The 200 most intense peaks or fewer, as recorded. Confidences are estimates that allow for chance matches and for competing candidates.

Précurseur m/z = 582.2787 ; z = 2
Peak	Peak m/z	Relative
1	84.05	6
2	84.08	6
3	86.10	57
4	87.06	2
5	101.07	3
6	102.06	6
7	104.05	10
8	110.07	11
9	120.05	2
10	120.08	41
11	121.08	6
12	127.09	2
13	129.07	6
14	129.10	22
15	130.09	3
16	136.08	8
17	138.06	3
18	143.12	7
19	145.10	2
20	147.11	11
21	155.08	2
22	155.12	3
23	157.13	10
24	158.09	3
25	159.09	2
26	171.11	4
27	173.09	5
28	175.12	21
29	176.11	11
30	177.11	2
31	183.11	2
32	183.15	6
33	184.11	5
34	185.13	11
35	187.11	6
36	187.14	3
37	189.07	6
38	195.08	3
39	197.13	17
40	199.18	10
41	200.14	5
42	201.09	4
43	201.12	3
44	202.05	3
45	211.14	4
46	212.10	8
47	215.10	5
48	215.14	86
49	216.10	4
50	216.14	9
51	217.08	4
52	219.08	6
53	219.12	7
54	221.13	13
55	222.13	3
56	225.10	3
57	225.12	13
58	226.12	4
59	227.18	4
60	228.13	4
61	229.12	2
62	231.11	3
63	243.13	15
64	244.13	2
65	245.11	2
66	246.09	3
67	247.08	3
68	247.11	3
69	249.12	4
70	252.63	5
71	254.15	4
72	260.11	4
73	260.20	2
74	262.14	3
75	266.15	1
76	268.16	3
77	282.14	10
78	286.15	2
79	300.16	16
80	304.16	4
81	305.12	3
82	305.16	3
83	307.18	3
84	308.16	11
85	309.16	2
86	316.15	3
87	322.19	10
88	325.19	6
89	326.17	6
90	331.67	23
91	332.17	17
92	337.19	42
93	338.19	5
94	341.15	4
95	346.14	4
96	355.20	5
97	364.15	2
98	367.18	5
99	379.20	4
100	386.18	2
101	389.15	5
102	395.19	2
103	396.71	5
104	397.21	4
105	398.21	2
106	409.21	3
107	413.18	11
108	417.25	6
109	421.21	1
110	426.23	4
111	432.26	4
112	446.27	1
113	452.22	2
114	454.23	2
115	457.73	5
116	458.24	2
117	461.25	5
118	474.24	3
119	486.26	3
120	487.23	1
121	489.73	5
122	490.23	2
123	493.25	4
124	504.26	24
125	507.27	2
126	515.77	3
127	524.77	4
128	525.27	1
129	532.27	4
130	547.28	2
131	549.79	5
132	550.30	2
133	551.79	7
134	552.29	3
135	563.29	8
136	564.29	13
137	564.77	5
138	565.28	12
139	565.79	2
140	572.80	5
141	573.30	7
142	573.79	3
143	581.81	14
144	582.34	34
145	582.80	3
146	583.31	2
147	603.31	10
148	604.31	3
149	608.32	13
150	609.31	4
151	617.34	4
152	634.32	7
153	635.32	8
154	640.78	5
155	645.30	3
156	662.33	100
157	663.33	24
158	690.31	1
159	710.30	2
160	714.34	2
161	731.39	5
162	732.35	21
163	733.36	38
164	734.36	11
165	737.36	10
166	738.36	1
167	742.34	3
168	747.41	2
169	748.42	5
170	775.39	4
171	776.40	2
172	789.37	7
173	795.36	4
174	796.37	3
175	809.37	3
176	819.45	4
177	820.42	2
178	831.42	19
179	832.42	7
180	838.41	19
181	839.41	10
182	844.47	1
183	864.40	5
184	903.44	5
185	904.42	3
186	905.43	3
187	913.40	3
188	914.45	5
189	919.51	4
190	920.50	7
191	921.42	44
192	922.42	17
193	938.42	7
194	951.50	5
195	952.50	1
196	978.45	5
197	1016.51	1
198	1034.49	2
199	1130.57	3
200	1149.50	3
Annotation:
| m/z | ion |
|---|---|
| 84.05 | imm. E-18 |
| 86.10 | imm. L/I |
| 102.06 | a1 |
| 104.05 | imm. M |
| 120.08 | imm. F |
| 121.08 | imm. F isotope |
| 127.09 | int. PG-28 |
| 143.12 | int. IG-28 |
| 155.08 | int. PG |
| 158.09 | y1-17 |
| 171.11 | int. IG |
| 175.12 | y1 |
| 189.07 | int. GM |
| 212.10 | int. PGG |
| 215.14 | a2 |
| 216.14 | a2 isotope |
| 225.12 | b2-18 |
| 226.12 | int. APG |
| 243.13 | b2 |
| 244.13 | b2 isotope |
| 260.11 | int. GMA |
| 282.14 | b3-18 |
| 300.16 | b3 |
| 322.19 | y2 |
| 331.67 | y6^2 |
| 332.17 | y6^2 isotope |
| 341.15 | int. PGGE |
| 367.18 | y7^2 |
| 413.18 | b4-18 |
| 565.28 | y5 |
| 645.30 | y6-17 |
| 662.33 | y6 |
| 663.33 | y6 isotope |
| 733.36 | y7 |
| 734.36 | y7 isotope |
| 864.40 | y8 |
| 921.42 | y9 |
| 922.42 | y9 isotope |
Proposed peptides:
#1 EIGMAPGGEFR [near certain, 99%]
PTMs: none
Chemical formula: C50H78N14O16S
Calculated monoisotopic mass: 1162.5441 Da
Error: -1.1 ppm
Share of listed intensity explained: 43%
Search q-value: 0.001
Protein's organism: Psylliodes chrysocephalus
Residues the ladder does not order: E1-I2, G7-E9
Apparently also in the isolation window: AGLQHPNGQLNIPTMR/3 at m/z 582.97, with b2 129.07, y4 504.26, b5 507.27, y5 617.34, y6 731.39, y7 844.47, b9 903.44, b11 1130.57

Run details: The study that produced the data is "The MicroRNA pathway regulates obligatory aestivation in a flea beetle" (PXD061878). Sample species: Psylliodes chrysocephalus. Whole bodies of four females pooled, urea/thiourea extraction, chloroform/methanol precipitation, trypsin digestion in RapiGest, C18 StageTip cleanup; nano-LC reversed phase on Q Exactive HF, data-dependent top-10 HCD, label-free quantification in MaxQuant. The sample: material: whole body, adult females (pool of 4). The protein sample was treated with trypsin for digestion. Fragmented using HCD.